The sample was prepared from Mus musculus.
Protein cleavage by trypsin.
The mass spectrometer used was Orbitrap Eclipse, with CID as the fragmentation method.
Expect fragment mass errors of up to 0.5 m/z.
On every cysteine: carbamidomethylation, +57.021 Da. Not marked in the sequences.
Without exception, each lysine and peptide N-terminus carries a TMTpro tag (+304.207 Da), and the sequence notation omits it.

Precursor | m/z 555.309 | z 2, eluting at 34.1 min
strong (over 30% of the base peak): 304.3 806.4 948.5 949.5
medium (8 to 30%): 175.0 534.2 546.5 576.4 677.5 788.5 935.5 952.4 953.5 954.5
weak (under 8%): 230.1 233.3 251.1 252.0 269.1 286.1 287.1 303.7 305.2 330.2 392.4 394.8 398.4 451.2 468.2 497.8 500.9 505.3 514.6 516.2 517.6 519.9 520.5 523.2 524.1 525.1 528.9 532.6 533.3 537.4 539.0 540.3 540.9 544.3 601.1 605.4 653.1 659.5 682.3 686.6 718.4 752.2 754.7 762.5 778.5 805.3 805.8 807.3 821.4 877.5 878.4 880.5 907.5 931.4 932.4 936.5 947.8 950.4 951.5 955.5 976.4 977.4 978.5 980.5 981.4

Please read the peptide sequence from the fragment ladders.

The precursor, m/z 555.309 with charge state 2+, has neutral mass 1108.603 Da.

Series: y; read from: C-terminus; start: water plus a proton (19.018):
y1 175.0: +156.0 = R
y2 304.3: +129.3 = E
y4 534.2: +229.9 = a gap that could be D + D, or E + T, or M + V
y6 718.4: +184.2 = a gap that could be A + L/I, or P + S
Intact peptide (MH+) less the final y ion: 391.2 = S with the terminal +304.21

b series (read from the N-terminus; start 1.007, a proton):
b1 392.4: +391.4 = S with the terminal +304.21
b2 505.3: +112.9 = L/I
b3 576.4: +71.1 = A
b4 677.5: +101.1 = T
b5 806.4: +128.9 = E
b6 935.5: +129.1 = E
How far from the last b ion to MH+ minus water? 156.1 = R

Peptide match SLATEER; calc. mass 1108.605 Da. Telling L from I takes more than these masses.

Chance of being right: 0.99
Matched peaks:
- y1, 175.0
- y2, 304.3
- y4, 534.2
- y6, 718.4
- b1, 392.4
- b2, 505.3
- b3, 576.4
- b4, 677.5
- b5, 806.4
- b6, 935.5
- y2-H2O, 286.1
- y2-NH3, 287.1
- b5-H2O, 788.5
- precursor-H2O(2+), 546.5
- b5+i, 807.3
- b6+i, 936.5